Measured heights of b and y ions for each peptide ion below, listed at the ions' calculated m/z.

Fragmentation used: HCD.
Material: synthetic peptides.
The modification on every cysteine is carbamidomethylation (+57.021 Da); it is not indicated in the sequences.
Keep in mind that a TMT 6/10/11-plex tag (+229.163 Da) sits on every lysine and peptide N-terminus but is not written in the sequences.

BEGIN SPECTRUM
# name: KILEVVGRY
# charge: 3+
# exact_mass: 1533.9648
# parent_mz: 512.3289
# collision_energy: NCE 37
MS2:
182.081  20% <y1>
294.218  37% <b1^2>
350.760  35% <b2^2>
395.204  7% <y3>
407.302  27% <b3^2>
471.823  100% <b4^2>
494.272  12% <y4>
521.357  79% <b5^2>
570.891  33% <b6^2>
587.428  6% <b1>
593.341  27% <y5>
599.402  31% <b7^2>
722.383  37% <y6>
835.467  33% <y7>
942.639  6% <b4>
948.551  29% <y8>
1041.707  6% <b5>
END SPECTRUM

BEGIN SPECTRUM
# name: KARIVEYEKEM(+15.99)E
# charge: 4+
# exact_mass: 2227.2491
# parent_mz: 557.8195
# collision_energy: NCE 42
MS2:
148.060  62% <y1>
272.194  29% <b3^3>
294.218  12% <b1^2>
295.096  17% <y2>
309.888  4% <b4^3>
329.736  10% <b2^2>
342.911  6% <b5^3>
385.925  71% <b6^3>
407.787  30% <b3^2>
440.280  20% <b7^3>
464.329  7% <b4^2>
483.294  52% <b8^3>
513.863  12% <b5^2>
578.384  100% <b6^2>
602.380  89% <b9^3>
645.394  43% <b10^3>
659.916  32% <b7^2>
694.406  12% <b11^3>
724.437  78% <b8^2>
END SPECTRUM

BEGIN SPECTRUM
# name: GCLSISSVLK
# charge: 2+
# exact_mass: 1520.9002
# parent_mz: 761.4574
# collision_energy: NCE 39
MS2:
287.192  24% <b1>
376.276  100% <y1>
447.222  57% <b2>
489.360  62% <y2>
560.306  39% <b3>
588.428  19% <y3>
647.338  78% <b4>
675.460  27% <y4>
760.422  42% <b5>
762.492  63% <y5>
847.455  30% <b6>
875.576  18% <y6>
934.487  32% <b7>
962.608  25% <y7>
1033.555  27% <b8>
1075.692  10% <y8>
1146.639  22% <b9>
1235.723  5% <y9>
END SPECTRUM

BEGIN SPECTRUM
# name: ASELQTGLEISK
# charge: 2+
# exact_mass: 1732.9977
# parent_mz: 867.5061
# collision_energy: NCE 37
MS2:
301.207  42% <b1>
376.276  42% <y1>
388.239  26% <b2>
463.308  68% <y2>
517.282  100% <b3>
576.392  46% <y3>
630.366  55% <b4>
705.434  29% <y4>
717.406  2% <y11^2>
758.425  60% <b5>
818.518  12% <y5>
859.472  30% <b6>
875.540  41% <y6>
916.494  33% <b7>
976.588  44% <y7>
1029.578  27% <b8>
1104.646  18% <y8>
1158.620  47% <b9>
1217.730  14% <y9>
1271.704  16% <b10>
1346.773  5% <y10>
1358.736  7% <b11>
1433.805  13% <y11>
END SPECTRUM

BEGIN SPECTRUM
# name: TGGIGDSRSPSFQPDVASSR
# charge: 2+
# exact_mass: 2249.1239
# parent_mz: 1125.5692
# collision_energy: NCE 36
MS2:
175.119  18% <y1>
262.151  5% <y2>
331.218  5% <b1>
349.183  5% <y3>
388.239  2% <b2>
420.220  5% <y4>
445.261  6% <b3>
519.289  91% <y5>
558.345  7% <b4>
615.366  2% <b5>
634.315  2% <y6>
730.393  66% <b6>
731.368  23% <y7>
760.389  6% <b13^2>
760.876  100% <y14^2>
817.425  5% <b7>
859.427  4% <y8>
866.429  24% <b15^2>
903.442  3% <y17^2>
915.963  6% <b16^2>
951.481  6% <b17^2>
960.464  5% <y19^2>
973.526  8% <b8>
994.997  5% <b18^2>
1006.495  4% <y9>
1038.513  6% <b19^2>
1060.558  6% <b9>
1093.527  6% <y10>
1190.580  23% <y11>
1277.612  15% <y12>
1519.770  3% <b13>
1520.745  15% <y14>
1731.850  19% <b15>
END SPECTRUM